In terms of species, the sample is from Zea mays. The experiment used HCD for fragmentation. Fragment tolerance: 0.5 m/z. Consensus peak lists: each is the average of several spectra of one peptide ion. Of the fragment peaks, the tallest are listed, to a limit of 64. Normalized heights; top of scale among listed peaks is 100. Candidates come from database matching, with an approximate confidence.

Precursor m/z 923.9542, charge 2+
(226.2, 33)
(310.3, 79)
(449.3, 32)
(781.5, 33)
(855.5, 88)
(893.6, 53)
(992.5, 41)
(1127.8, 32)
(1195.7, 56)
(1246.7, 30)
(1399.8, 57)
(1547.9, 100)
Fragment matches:
y7 855.5
y2 310.3
y13 1399.8
y11 1195.7
b8 893.6
b9 992.5
Best candidate: HYFGFGALVSEELSYK - 90%
Modifications: none
Elemental formula: C88H123N19O25
Theoretical neutral mass: 1845.8938 Da
Matched intensity: 59%
Backbone bonds with an ion: 5 of 15